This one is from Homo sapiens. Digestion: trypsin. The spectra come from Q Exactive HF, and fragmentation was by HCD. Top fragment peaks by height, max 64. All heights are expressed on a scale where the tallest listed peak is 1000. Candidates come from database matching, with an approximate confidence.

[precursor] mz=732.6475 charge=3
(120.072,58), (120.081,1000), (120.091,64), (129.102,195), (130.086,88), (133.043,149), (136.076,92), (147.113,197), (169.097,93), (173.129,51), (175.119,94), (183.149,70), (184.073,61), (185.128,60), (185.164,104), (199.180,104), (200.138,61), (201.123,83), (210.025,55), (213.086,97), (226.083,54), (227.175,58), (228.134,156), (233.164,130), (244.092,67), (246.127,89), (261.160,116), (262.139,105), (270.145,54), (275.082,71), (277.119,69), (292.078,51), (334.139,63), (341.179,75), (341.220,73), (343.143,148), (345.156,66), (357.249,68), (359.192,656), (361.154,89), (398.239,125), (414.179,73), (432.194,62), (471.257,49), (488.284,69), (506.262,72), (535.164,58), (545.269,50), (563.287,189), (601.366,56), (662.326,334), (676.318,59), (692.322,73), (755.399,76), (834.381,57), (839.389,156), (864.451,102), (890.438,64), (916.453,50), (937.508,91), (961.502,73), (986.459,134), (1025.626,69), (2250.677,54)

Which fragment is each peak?
Imm-F at 120.08, y1-H2O at 129.10, y1-NH3 at 130.09, Imm-C(cam) at 133.04, y1 at 147.11, a2 at 173.13, int IA at 185.13, b2 at 201.12, int PD at 213.09, int NE-H2O at 226.08, int NE at 244.09, y2 at 262.14, int C[Carbamidomethyl]N at 275.08, int EF at 277.12, int MC[Carbamidomethyl] at 292.08, int FEG at 334.14, y3-H2O at 341.18, b3-H2O at 343.14, int C[Carbamidomethyl]IA at 345.16, y3 at 359.19, b3 at 361.15, int SC[Carbamidomethyl]IA at 432.19, y4 at 506.26, int MC[Carbamidomethyl]NE at 535.16, b5 at 545.27, y5 at 563.29, b6 at 676.32, y6 at 692.32, y7 at 839.39, y8 at 986.46

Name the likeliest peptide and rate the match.
  LSC[Carbamidomethyl]IAMMC[Carbamidomethyl]NEFFEGFPDK | very strong, 99%

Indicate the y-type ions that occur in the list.
y1, y2, y3, y4, y5, y6, y7 and y8.

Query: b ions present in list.
b2, b3, b5 and b6.